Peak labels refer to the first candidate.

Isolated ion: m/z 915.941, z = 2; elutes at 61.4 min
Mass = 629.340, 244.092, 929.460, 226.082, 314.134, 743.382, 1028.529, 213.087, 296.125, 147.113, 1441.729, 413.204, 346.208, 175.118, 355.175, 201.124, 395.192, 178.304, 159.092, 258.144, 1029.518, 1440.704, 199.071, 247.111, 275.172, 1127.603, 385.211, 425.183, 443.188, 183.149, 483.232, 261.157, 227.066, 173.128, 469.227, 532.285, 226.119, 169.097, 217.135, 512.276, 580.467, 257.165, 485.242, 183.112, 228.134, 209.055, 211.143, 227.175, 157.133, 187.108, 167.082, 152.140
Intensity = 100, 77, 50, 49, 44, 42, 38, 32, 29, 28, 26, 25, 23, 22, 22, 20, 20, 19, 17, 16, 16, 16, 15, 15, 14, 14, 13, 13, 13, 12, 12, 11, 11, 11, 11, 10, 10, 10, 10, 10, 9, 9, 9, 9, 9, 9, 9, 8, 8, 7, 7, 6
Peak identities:
y1: 147.11
immonium W: 159.09
internal TV-CO: 173.13
internal TV-H2O: 183.11
internal TV: 201.12
internal PD: 213.09
b2-H2O: 226.08
b2-NH3: 227.07
b2: 244.09
y2-NH3: 258.14
y2: 275.17
internal PDT-H2O: 296.13
internal PDT: 314.13
y3: 346.21
internal PWA: 355.18
internal PDTV: 413.20
internal PWAQ: 483.23
y4: 532.29
y5: 629.34
y6: 743.38
y7: 929.46
y8: 1028.53
y9: 1127.60
Candidate sequences:
1. ENFPDTVVWNPWAQK	90%
Formula: C86H119N21O24; Calculated monoisotopic mass: 1829.8737 Da; Intensity explained: 66%; Cleavages seen: 10 of 14; Stretches of unproven order: E1-N2, F3-T6

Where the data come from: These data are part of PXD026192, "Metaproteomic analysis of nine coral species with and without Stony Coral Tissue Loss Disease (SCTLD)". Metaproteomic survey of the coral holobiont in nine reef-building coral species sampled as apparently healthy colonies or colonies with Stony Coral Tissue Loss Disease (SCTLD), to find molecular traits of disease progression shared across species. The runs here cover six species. Sample details: organism: Meandrina meandrites; material: coral nubbin (tissue with skeleton). Proteins were subjected to digestion with trypsin. The instrument in this experiment was Orbitrap Fusion Lumos.